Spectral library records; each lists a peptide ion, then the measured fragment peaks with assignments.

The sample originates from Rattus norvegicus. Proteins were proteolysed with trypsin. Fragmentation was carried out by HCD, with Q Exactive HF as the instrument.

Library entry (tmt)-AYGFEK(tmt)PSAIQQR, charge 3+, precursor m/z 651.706
101.071 127 imm(Q)
110.072 351
120.081 304 imm(F)
136.076 142 imm(Y)
173.151 81
175.119 440 y1
217.339 103
217.360 128
230.171 999 whole tag
240.098 128
248.181 428
273.213 110 a1
301.207 155 b1
345.200 89
352.254 115
376.276 472
447.247 87
472.253 85
472.765 110
521.297 96 b3
529.304 91
551.303 138
563.840 84
566.326 89
577.835 353 b6^2+
578.852 264 y8^2+
586.809 668
595.326 141
608.337 98
616.331 104
624.356 229
637.345 168
637.833 158
640.390 121
642.380 119
642.881 136
643.387 272 y9^2+
645.384 120
645.709 120 precursor-H2O^3+
646.367 115
656.415 86
668.369 80 b4
670.383 80
679.409 91
705.395 201 b9^2+
720.439 114
745.424 104 y11^2+
761.940 219 b10^2+
797.409 102 b5
799.446 362 y7
825.962 156 b11^2+
826.457 178 b11^2+ iso1
862.474 156
862.965 133
889.487 89
889.982 142 b12^2+
890.490 181 b12^2+ iso1
897.493 124
897.996 271
898.490 788
1144.651 131
1145.640 214
1146.647 228
1147.635 180
Match probability: 99%

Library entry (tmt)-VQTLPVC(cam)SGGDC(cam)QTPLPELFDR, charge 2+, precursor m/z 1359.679
151.070 68
151.125 118
151.141 34
151.181 91
151.196 25
151.236 20
175.119 428 y1
230.171 216 whole tag
290.146 46 y2
301.244 133 a1
329.239 306 b1
340.187 20 internal LPE
429.304 29 a2
437.214 44 y3
457.298 278 b2
514.315 47
530.351 78 a3
540.336 57 b3-H2O
550.299 138 y4
558.346 556 b3
599.409 20
627.405 84
643.436 179 a4
653.420 150 b4-H2O
670.426 30
671.431 999 b4
759.367 41 y6-NH3
768.481 37 b5
776.395 289 y6
839.562 25 a6
867.553 128 b6
969.507 22 y8-NH3
986.532 239 y8
1024.464 34 y18^2+
1027.584 60 b7
1087.583 61 y9
1114.613 41 b8
1171.642 21 b9
1314.672 39
1337.670 63
1342.667 25
1343.684 180 b11
1350.677 81 precursor-H2O^2+
1351.174 208 precursor-NH3^2+
1352.645 23
1375.669 235 y11
1604.746 50 y14
1631.778 34 b13
1691.764 48 y15
1732.821 66 b14
1851.816 48 y16
1942.972 51 b16
2030.906 22 y18-NH3
2047.932 304 y18
2050.892 27
2161.016 25 y19
2162.016 37 y19 iso1
2262.161 26
2263.038 37
2264.008 24
2390.133 20 y21
2391.134 34 y21 iso1
2544.241 30 b21
2561.221 23
Match probability: 99%

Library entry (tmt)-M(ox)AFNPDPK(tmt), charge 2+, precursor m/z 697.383
110.072 71
136.076 36
167.082 22
173.150 24
175.156 22
202.082 32
216.787 31
216.807 30
230.171 325 whole tag
248.181 115
301.207 21
311.698 33
313.208 32
376.276 181 y1
377.206 38 b1
384.244 27 b2-CH4SO
414.293 26
446.245 40
448.244 23 b2
463.309 148
472.329 54
473.330 999 y2
477.303 25
485.328 72
490.319 113
531.312 34 b3-CH4SO
561.361 61
572.326 68
576.391 54
586.338 21
595.310 23 b3
630.342 24
645.359 95 b4-CH4SO
648.388 26
656.872 26
663.429 58
664.879 75
665.384 844 precursor-CH4SO^2+
685.412 62 y4
687.901 43
688.390 115
700.384 136
709.356 63 b4
799.456 22 y5
805.753 22
821.493 30
848.770 25
856.442 22
857.437 402 b6-CH4SO
866.459 33
884.474 36
915.800 20
921.435 180 b6
946.498 22
951.518 30
983.537 33
1017.557 31 y7
1171.618 22
1172.638 42
1175.623 24
1234.661 26
1235.670 63
1236.659 69
1238.660 63
Match probability: 99%

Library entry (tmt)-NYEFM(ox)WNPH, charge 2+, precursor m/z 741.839
101.071 37
110.072 591 imm(H)
120.081 193 imm(F)
136.076 69 imm(Y)
156.077 552 y1
159.092 236 imm(W)
175.120 77
207.124 102
230.171 338 whole tag
235.119 648 y2-H2O
248.181 202
253.130 999 y2
301.129 36 internal WN
343.252 50
344.213 84 b1
367.173 39 y3
376.275 167
431.793 78
447.315 41
479.284 35 a2
507.279 74 b2
513.334 59
532.279 32
537.834 94
583.774 43
593.350 58
594.375 36
624.303 35
633.305 126
636.320 269 b3
642.885 33
644.900 50
670.900 59
678.353 36
679.422 139
679.908 79
680.399 58
684.877 39
701.325 101
709.835 150 precursor-CH4SO^2+
710.334 151 precursor-CH4SO^2+ iso1
713.423 37
721.390 60
733.309 42
736.420 49
755.394 102 a4
761.406 38
779.417 88
783.389 272 b4
836.979 47
866.427 229 b5-CH4SO
898.481 33
908.470 38
926.486 96
930.424 229 b5
1024.510 60
1052.507 76 b6-CH4SO
1088.509 32 a6
1116.507 61 b6
1121.517 43
1138.562 68
1166.547 291 b7-CH4SO
1202.564 38
1230.544 163 b7
Match probability: 99%